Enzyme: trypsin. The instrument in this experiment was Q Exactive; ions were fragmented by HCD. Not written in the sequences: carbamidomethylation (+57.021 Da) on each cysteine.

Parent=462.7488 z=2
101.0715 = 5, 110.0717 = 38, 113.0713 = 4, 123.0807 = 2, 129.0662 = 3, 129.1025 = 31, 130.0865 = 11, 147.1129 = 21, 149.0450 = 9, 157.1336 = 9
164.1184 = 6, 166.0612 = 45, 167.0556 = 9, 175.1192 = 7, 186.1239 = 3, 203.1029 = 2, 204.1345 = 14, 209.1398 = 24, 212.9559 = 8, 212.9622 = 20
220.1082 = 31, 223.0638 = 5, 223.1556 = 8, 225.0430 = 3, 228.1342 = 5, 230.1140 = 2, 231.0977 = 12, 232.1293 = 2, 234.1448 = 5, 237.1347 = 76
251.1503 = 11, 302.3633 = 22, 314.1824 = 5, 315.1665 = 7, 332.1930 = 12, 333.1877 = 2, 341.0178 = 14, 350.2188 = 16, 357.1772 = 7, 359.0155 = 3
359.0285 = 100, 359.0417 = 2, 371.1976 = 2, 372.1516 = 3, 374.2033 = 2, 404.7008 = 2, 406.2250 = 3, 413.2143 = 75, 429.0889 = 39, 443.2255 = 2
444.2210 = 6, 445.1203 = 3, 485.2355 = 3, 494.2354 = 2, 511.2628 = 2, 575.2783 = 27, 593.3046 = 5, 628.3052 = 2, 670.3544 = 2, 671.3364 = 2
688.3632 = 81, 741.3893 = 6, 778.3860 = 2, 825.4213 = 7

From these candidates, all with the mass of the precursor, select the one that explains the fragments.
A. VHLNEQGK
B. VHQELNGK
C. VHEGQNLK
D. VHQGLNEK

Option A. Match counts for b and y ions: 11 for A, 8 for B, 6 for C and 6 for D.

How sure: 99%
Peak labels: 101.07 is imm. Q | 110.07 is imm. H | 129.10 is y1-H2O | 130.09 is y1-NH3 | 147.11 is y1 | 186.12 is y2-H2O | 204.13 is y2 | 209.14 is a2 | 223.16 is internal HL-CO | 228.13 is internal LN | 237.13 is b2 | 251.15 is internal HL | 314.18 is y3-H2O | 315.17 is y3-NH3 | 332.19 is y3 | 350.22 is b3 | 357.18 is internal LNE | 372.15 is internal NEQ | 404.70 is y7-NH3++ | 413.21 is y7++ | 443.23 is y4-H2O | 485.24 is internal LNEQ | 494.24 is internal HLNE | 575.28 is y5 | 593.30 is b5 | 670.35 is y6-H2O | 671.34 is y6-NH3 | 688.36 is y6 | 778.39 is b7 | 825.42 is y7